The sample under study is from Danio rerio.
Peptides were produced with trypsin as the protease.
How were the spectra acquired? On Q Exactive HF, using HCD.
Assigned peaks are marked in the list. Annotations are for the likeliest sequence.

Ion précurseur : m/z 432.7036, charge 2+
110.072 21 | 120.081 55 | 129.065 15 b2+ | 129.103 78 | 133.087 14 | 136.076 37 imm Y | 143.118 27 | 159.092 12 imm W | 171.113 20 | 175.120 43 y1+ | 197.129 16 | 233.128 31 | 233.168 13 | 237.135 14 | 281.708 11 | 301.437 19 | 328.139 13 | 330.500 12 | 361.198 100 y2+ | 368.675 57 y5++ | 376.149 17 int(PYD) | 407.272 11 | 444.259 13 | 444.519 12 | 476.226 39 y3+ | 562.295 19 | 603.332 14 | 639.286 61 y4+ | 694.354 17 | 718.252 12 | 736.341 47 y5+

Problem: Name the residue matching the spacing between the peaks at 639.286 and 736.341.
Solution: The peaks are 97.055 apart, matching proline (P) with residue mass 97.053.

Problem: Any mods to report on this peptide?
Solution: Negative.

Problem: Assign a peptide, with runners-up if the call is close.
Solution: GAPYDWR
Est. probability: 99%

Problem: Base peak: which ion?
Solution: The ion at m/z 361.198 is y2+, corresponding to the last 2 residues (WR), charge 1+.

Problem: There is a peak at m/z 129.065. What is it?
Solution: The peak at m/z 129.065 comes from b2+, that is, the first 2 residues (GA), charge 1+.

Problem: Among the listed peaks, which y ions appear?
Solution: y1, y2, y3, y4 and y5.